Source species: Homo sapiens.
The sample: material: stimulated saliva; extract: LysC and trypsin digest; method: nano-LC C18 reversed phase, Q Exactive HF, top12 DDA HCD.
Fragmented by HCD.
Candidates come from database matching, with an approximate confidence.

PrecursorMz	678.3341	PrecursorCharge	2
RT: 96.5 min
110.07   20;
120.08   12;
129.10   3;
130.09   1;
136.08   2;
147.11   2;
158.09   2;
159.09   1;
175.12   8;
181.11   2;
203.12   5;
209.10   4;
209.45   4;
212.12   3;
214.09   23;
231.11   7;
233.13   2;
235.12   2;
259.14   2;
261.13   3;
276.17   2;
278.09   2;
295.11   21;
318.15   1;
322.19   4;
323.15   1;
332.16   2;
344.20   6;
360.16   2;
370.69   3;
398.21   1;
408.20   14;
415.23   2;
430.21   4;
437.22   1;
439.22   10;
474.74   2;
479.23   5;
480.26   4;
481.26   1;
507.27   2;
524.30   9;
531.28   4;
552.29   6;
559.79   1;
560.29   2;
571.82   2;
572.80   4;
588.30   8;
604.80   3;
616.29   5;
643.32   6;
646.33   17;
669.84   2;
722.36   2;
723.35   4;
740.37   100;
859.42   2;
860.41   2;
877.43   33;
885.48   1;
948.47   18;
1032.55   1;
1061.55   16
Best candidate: FM(ox)LAHPYGFTR
Match confidence: firm, 99%
Elemental formula: C64H90N16O15S
Mass error: +3.3 ppm
Share of listed intensity explained: 84%
Cleavages seen: 9 of 10
Explained peaks: 175.12 y1, 276.17 y2, 480.26 y4, 643.32 y5, 740.37 y6, 370.69 y6^2+, 877.43 y7, 439.22 y7^2+, 948.47 y8, 474.74 y8^2+, 1061.55 y9, 531.28 y9^2+, 604.80 y10^2+, 295.11 b2, 408.20 b3, 479.23 b4, 616.29 b5, 158.09 y1-NH3, 259.14 y2-NH3, 722.36 y6-H2O, 723.35 y6-NH3, 859.42 y7-H2O, 860.41 y7-NH3, 430.21 y7-H2O^2+, 572.80 y10-CH4SO^2+, 231.11 b2-CH4SO, 344.20 b3-CH4SO, 415.23 b4-CH4SO, 552.29 b5-CH4SO, 588.30 a5, 646.33 p-CH4SO^2+, 181.11 internal AH-CO, 209.10 internal AH, 233.13 internal M(ox)L-CO, 235.12 internal HP, 261.13 internal M(ox)L, 318.15 internal PYG, 322.19 internal LAH, 332.16 internal M(ox)LA, 110.07 imm. H, 120.08 imm. F, 136.08 imm. Y